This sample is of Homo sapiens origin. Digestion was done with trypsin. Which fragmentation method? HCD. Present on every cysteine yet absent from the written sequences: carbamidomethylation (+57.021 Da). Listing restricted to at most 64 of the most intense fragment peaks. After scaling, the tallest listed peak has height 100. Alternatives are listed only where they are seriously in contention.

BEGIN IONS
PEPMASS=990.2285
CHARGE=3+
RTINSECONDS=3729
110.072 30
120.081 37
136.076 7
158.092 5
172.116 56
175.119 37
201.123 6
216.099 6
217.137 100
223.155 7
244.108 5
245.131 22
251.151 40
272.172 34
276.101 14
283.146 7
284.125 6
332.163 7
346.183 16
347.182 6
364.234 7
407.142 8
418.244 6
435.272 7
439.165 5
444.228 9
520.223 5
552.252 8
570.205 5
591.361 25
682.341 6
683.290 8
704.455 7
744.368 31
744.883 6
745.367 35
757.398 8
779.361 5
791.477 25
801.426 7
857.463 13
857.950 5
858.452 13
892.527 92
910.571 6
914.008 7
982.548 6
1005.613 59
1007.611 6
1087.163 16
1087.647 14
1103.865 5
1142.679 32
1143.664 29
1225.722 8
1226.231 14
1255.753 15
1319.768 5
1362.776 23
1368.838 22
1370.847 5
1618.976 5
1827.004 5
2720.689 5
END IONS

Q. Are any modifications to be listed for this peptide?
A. Negative.

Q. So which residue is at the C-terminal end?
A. Arginine, R.

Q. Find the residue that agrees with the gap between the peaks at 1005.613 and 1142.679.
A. Taking the difference yields 137.066, in agreement with histidine (H), residue mass 137.059.

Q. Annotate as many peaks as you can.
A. 175.119 -> y(1), 435.272 -> y(3), 591.361 -> y(5), 704.455 -> y(6), 791.477 -> y(7), 892.527 -> y(8), 1005.613 -> y(9), 1142.679 -> y(10), 1255.753 -> y(11), 1368.838 -> y(12), 1618.976 -> y(14), 1087.163 -> y(19)^2+, 1362.776 -> y(24)^2+, 245.131 -> b(2), 332.163 -> b(3), 520.223 -> b(5), 683.290 -> b(6), 857.463 -> b(15)^2+, 1827.004 -> b(16), 914.008 -> b(16)^2+, 982.548 -> b(17)^2+, 158.092 -> y(1)-NH3, 418.244 -> y(3)-NH3, 217.137 -> a(2), 201.123 -> int. IS, 223.155 -> int. HI-CO, 251.151 -> int. HI, 276.101 -> int. SGM, 364.234 -> int. HIL, 439.165 -> int. SGMY, 110.072 -> immonium H, 120.081 -> immonium F, 136.076 -> immonium Y

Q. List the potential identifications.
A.
  MISGMYLGEIVRHILLHLTSLGVLFR (prob. 0.99)

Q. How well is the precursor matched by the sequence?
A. The error is +2.8 ppm, given a calculated m/z of 990.2258.

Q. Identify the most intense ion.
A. Ion a(2) is the peak at m/z 217.137: the first 2 residues (MI), charge 1+, minus CO.

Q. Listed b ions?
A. b2, b3, b5, b6, b15, b16 and b17.